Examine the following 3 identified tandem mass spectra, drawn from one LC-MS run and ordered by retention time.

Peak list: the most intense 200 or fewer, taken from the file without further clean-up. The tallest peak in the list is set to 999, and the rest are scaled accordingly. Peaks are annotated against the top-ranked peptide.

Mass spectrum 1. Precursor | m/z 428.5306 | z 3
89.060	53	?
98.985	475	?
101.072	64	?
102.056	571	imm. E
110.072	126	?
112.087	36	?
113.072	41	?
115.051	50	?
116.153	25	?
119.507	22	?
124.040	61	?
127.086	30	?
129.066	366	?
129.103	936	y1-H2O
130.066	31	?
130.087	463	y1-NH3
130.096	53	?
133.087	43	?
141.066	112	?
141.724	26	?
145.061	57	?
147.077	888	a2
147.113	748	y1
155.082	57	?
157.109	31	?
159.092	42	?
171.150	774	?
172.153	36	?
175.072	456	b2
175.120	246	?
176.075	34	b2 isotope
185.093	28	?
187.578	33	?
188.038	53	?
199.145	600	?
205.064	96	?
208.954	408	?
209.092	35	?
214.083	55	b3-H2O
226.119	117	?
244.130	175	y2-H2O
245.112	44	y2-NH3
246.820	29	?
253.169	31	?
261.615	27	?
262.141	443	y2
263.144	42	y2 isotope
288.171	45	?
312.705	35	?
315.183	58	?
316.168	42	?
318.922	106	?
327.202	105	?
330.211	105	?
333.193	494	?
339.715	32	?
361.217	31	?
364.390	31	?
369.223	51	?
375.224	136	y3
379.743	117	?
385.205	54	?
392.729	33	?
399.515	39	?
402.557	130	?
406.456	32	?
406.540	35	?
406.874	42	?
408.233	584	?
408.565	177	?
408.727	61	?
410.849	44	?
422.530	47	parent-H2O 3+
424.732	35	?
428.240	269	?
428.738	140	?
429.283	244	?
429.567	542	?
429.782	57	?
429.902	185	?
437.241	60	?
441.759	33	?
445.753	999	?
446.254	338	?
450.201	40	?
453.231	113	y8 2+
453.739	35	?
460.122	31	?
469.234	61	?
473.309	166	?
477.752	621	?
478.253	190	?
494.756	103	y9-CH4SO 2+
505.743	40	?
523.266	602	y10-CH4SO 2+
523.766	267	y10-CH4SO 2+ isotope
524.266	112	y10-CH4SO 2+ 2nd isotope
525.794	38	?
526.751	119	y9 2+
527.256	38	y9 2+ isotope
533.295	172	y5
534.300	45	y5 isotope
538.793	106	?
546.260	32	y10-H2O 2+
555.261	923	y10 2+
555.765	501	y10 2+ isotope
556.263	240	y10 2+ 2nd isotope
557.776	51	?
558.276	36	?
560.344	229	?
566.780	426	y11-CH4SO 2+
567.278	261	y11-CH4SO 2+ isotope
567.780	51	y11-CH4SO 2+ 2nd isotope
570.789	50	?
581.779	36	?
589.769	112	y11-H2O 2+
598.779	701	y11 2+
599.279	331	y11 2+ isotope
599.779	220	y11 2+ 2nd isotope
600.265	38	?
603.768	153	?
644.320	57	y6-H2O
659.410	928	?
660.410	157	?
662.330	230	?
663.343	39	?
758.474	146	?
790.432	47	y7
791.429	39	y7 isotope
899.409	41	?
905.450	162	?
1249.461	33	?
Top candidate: SSGM(+15.99)DKESALDK
Certainty: 99%
Elemental formula: C50H86N14O23S
Theoretical neutral mass: 1282.5711 Da
Error: -0.9 ppm
Source protein: Zinc finger protein 148 (ZNF148, Q9UQR1)

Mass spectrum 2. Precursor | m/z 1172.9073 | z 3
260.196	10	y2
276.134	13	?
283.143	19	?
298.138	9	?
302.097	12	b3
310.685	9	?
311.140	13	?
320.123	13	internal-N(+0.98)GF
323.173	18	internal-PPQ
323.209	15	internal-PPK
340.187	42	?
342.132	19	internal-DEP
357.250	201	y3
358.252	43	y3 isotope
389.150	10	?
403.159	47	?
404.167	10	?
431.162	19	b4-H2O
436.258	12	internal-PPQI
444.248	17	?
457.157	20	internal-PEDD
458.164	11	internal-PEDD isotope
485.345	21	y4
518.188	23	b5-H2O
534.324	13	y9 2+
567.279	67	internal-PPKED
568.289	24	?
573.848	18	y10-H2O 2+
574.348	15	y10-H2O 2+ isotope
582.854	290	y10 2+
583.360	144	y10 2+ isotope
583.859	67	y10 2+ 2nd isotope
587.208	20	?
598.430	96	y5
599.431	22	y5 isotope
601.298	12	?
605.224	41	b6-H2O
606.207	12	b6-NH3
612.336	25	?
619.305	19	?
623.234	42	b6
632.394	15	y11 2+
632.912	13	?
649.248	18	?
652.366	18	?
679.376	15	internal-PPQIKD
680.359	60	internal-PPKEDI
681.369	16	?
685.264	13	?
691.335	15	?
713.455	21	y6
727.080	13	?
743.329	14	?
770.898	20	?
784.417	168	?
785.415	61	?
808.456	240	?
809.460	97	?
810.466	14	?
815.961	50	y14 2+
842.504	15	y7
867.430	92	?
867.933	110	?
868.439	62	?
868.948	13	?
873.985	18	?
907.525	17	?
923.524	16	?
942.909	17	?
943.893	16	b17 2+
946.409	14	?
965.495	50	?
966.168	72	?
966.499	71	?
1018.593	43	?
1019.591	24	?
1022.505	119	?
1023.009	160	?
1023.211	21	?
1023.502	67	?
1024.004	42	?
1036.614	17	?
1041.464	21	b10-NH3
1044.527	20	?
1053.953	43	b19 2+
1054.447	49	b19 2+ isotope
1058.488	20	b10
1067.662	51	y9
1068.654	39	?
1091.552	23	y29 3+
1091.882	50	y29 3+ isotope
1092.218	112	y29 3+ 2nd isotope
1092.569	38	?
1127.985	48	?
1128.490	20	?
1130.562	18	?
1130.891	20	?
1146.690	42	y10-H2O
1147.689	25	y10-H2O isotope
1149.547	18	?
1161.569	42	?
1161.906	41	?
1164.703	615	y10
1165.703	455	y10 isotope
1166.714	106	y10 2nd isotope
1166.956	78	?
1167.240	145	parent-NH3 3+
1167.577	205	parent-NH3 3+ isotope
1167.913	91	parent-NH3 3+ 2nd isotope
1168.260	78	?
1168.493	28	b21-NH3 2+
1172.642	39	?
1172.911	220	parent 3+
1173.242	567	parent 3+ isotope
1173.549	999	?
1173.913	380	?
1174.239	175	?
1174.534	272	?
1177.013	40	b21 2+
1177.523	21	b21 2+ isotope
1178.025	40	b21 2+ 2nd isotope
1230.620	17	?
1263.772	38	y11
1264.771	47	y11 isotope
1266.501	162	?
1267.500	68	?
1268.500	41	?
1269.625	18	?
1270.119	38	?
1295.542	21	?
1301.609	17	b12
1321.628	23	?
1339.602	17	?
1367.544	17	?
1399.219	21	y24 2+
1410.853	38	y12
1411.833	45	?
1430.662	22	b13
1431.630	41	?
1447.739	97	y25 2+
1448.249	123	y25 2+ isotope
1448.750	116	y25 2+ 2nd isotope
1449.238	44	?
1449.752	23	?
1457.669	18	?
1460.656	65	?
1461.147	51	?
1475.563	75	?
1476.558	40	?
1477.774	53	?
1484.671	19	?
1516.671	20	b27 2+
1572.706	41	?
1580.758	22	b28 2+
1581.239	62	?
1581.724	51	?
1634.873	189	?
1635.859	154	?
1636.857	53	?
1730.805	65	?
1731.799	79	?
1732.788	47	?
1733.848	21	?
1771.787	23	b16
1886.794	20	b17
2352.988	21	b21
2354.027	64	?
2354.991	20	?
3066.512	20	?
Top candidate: EN(+0.98)GFSSPPQIKDEPEDDGYFVPPKEDIKPLK
Certainty: 99%
Elemental formula: C159H238N36O54
Theoretical neutral mass: 3515.6984 Da
Error: +0.5 ppm
Source protein: DNA topoisomerase 1 (TOP1, P11387)

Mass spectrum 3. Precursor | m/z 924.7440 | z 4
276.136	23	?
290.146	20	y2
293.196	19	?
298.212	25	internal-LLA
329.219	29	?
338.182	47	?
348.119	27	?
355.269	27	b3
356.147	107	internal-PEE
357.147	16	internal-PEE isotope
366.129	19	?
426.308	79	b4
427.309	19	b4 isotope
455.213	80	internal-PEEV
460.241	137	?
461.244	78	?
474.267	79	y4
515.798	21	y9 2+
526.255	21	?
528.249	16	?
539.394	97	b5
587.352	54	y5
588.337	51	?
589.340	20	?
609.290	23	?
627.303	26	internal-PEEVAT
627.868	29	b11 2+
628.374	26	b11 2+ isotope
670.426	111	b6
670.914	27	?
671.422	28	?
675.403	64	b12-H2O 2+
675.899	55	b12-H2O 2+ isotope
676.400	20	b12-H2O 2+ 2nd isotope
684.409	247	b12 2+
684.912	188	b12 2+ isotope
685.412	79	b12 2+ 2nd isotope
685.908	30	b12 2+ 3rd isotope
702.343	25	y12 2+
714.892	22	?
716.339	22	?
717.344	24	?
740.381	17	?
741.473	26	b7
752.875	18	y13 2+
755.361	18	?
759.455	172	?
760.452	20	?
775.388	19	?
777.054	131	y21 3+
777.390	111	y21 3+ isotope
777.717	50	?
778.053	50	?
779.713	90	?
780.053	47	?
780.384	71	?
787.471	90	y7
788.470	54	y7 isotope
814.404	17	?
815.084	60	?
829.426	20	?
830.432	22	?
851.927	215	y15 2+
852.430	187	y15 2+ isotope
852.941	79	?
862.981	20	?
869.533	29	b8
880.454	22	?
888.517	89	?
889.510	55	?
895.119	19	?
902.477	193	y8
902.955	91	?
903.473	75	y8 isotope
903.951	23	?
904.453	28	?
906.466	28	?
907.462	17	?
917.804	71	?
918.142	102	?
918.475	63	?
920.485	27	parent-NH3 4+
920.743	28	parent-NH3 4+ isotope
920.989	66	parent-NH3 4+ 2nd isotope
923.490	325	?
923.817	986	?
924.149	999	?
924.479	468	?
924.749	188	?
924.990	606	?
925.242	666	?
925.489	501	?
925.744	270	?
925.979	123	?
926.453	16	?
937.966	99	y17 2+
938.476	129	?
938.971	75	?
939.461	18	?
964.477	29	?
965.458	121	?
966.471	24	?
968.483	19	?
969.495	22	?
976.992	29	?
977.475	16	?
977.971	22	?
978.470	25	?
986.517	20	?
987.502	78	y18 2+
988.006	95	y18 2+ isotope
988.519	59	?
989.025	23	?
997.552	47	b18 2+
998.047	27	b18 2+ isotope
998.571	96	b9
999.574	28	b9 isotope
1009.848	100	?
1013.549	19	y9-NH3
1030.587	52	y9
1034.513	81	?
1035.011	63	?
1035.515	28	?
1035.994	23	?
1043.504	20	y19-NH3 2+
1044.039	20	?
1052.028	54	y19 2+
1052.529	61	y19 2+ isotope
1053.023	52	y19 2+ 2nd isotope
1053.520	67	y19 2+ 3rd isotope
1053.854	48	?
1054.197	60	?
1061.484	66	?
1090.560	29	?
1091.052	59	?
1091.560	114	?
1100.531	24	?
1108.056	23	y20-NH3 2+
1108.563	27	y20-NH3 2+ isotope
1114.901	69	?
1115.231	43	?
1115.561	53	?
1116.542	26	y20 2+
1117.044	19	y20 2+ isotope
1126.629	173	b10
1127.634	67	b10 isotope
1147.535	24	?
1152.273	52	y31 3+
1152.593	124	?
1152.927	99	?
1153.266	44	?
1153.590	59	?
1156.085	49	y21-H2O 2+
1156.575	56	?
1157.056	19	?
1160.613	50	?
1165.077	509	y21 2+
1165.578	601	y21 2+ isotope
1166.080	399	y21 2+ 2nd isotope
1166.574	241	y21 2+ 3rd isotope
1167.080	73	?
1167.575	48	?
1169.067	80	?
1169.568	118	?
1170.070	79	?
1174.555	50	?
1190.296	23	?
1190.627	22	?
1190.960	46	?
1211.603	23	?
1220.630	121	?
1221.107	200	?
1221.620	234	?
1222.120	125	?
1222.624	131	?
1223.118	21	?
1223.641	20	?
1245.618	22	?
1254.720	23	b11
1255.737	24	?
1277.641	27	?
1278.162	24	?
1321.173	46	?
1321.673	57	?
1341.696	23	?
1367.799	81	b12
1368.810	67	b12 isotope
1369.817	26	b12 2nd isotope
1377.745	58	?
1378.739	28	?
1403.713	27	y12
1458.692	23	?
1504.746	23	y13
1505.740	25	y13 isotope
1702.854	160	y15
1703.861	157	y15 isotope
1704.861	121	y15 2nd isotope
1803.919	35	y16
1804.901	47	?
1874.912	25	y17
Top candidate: KLLALMAQEQKLPEEVATPTTDEEKDSLIAIDR
Certainty: 99%
Elemental formula: C160H271N41O56S
Theoretical neutral mass: 3694.9339 Da
Error: +3.5 ppm
Source protein: DNA-directed RNA polymerase I subunit RPA1 (POLR1A, O95602)

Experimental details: The sample was taken from Homo sapiens. Conditions of this sample: treatment: SP1 motif DNA; method: label-free; digestion: trypsin and LysC. Protease for the digest: trypsin. Which fragmentation method? HCD.